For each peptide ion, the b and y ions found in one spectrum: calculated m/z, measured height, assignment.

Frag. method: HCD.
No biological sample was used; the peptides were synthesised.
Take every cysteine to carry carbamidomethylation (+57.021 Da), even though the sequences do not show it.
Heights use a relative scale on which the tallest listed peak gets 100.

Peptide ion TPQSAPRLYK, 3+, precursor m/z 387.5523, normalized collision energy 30
834.48 100 y7; 147.11 88 y1; 676.41 75 y5; 417.75 54 y7^2; 338.71 47 y5^2
530.30 40 y9^2; 481.77 28 y8^2; 962.54 24 y8; 199.11 24 b2; 747.45 24 y6
374.23 21 y6^2; 310.18 17 y2; 369.70 4 b7^2

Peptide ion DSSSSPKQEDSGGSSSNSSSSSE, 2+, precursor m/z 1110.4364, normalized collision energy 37
235.09 100 y2; 148.06 43 y1; 1061.44 40 b10; 322.12 33 y3; 946.41 29 b9
817.37 26 b8; 203.07 25 b2; 409.16 23 y4; 496.19 20 y5; 583.22 18 y6
290.10 15 b3; 1262.51 14 b13; 631.76 10 b13^2; 697.26 10 y7; 1205.49 9 b12
1349.55 9 b14; 1148.47 9 b11; 1436.58 5 b15; 784.30 5 y8; 464.16 5 b5
377.13 4 b4; 958.36 3 y10; 862.85 3 b18^2; 689.31 3 b7

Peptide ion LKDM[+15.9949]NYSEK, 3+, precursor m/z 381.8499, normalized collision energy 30
147.11 100 y1; 363.19 91 y3; 276.16 21 y2; 526.25 20 y4; 515.73 18 y8^2
618.29 12 b5; 504.25 8 b4; 357.21 7 b3; 640.29 7 y5; 242.19 6 b2
902.36 5 y7

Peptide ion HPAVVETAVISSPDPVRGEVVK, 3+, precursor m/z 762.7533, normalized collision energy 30
235.12 100 b2; 442.27 69 y8^2; 883.54 48 y8; 1095.62 46 y10; 1269.68 38 y12
805.42 36 b8; 904.49 35 b9; 1026.57 35 y20^2; 147.11 34 y1; 548.31 31 y10^2
941.52 24 y18^2; 891.98 23 y17^2; 1075.10 22 y21^2; 246.18 21 y2; 635.34 19 y12^2
991.05 16 y19^2; 591.83 16 y11^2; 403.21 16 b8^2; 1182.65 16 y11; 1382.76 15 y13
452.75 14 b9^2; 691.89 13 y13^2; 827.46 12 y16^2; 1021.04 11 b20^2; 741.42 10 y14^2
1070.57 9 b21^2; 734.38 9 b7; 1017.57 8 b10; 405.22 8 b4; 971.51 7 b19^2
345.25 6 y3; 776.94 6 y15^2; 306.16 6 b3; 633.34 5 b6; 504.29 5 b5
509.29 5 b10^2; 1403.72 4 b14; 1481.83 4 y14; 531.31 3 y5; 367.70 3 b7^2
687.41 2 y6